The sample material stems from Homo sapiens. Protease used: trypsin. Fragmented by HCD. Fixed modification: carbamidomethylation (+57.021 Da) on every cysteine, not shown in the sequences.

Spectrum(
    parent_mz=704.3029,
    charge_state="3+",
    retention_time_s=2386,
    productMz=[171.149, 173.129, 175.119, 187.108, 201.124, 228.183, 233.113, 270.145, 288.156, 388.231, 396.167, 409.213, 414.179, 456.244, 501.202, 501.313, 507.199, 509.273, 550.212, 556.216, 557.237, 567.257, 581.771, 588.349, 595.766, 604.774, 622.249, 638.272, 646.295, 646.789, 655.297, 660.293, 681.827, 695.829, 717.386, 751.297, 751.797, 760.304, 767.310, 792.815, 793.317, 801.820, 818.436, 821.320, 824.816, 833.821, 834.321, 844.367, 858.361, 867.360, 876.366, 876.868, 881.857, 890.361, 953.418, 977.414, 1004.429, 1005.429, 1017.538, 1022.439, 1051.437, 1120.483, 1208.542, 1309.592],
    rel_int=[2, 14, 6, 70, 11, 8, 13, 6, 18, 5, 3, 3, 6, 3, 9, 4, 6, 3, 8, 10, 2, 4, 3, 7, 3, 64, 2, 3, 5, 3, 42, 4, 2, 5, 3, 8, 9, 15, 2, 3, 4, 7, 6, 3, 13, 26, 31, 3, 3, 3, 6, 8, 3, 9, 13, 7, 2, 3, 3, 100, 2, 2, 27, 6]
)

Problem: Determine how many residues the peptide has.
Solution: A total of 17 residues.

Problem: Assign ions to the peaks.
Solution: 233.113 [y2 +VD], 414.179 [b3 +EFH], 638.272 [b5 +SH], 767.310 [b6 +E], 1051.437 [b8 +FH], 760.304 [b12^2], 833.821 [b13^2 +M(+15.99)], 890.361 [b14^2 +L], 396.167 [b3-H2O], 751.297 [b12-H2O^2], 824.816 [b13-H2O^2], 751.797 [b12-H2O^2 M+1], 834.321 [b13^2 M+1]

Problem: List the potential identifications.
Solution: EFHSHEFHSHEDM(+15.99)LVVD (prob. 99%)

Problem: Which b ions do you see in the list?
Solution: b3, b5, b6, b8, b12, b13 and b14.

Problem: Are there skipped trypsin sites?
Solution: Zero missed sites.

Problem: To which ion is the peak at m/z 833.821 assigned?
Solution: The signal at m/z 833.821 is annotated b13^2: the first 13 residues (EFHSHEFHSHEDM), charge 2+.